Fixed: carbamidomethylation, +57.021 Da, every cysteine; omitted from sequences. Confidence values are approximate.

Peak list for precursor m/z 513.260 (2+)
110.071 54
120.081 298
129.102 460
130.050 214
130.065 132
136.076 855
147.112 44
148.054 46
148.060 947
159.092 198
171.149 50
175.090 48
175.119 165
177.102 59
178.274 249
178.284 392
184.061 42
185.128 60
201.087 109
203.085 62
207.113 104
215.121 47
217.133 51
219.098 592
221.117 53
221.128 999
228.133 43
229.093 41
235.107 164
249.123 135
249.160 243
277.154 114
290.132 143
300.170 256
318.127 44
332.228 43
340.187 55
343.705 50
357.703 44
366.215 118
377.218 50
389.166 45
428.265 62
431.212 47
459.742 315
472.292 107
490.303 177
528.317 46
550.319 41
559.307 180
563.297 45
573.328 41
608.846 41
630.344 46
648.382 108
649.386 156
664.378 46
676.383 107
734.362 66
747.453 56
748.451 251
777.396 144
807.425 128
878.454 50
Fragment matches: 148.06 = y1 | 219.10 = y2 | 777.40 = y6 | 249.12 = b2 | 377.22 = b3 | 490.30 = b4 | 676.38 = b5 | 807.43 = b6 | 878.45 = b7 | 130.05 = y1-H2O | 201.09 = y2-H2O | 472.29 = b4-H2O | 221.13 = a2 | 175.09 = internal MA-CO | 203.09 = internal MA | 290.13 = internal WM-CO | 300.17 = internal LW | 318.13 = internal WM | 389.17 = internal WMA | 428.27 = internal KLW | 431.21 = internal LWM | 559.31 = internal KLWM | 120.08 = imm F | 159.09 = imm W
Call: TFKLWMAE (confidence 99%)
Modifications: none | Formula: C49H72N10O12S | Bond coverage: 6 of 7 | From protein: U4/U6 small nuclear ribonucleoprotein Prp4 (Prpf4, Q9DAW6) | Protein's organism: Mus musculus

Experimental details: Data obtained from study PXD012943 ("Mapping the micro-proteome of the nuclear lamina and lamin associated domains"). Organism: Mus musculus. Cleavage enzyme: trypsin. Instrument = LTQ Orbitrap; fragmentation = HCD.